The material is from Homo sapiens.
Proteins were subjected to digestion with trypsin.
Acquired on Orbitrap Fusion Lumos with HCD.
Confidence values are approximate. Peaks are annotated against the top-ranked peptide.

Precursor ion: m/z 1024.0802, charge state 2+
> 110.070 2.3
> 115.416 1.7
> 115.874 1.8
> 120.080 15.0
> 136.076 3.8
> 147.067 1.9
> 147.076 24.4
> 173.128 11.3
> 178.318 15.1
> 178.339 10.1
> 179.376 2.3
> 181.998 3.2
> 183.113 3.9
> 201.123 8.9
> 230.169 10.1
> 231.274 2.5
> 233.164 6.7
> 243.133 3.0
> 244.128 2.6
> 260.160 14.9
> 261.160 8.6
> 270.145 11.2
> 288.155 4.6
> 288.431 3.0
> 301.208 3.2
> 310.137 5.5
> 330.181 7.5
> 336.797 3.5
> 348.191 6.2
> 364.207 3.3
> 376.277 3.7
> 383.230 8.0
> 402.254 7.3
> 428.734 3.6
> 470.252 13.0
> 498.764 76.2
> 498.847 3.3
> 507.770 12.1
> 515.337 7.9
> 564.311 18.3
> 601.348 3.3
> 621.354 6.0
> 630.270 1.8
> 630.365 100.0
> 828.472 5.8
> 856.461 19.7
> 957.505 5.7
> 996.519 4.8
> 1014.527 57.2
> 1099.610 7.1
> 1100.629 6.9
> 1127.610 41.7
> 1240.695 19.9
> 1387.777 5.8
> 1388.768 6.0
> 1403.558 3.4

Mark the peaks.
{"147.076": "y1 +Q", "260.160": "y2 +L", "301.208": "b1 +[TMT6plex]-A", "402.254": "b2 +T", "515.337": "b3 +L", "630.365": "b4 +D", "856.461": "b6 +PE", "957.505": "b7 +T", "1014.527": "b8 +G", "1127.610": "b9 +L", "1240.695": "b10 +L", "243.133": "y2-NH3", "996.519": "b8-H2O", "1099.610": "a9", "173.128": "int. LS-CO", "183.113": "int. LS-H2O", "201.123": "int. LS", "233.164": "int. LF-CO", "261.160": "int. LF", "270.145": "int. SLS-H2O", "288.155": "int. SLS", "330.181": "int. FLS-H2O", "348.191": "int. FLS", "120.080": "imm(F)", "230.169": "cleaved tag"}

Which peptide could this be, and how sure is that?
[TMT6plex]-ATLDPETGLLFLSLSLQ (prob. 99%)

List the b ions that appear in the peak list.
b1, b2, b3, b4, b6, b7, b8, b9 and b10.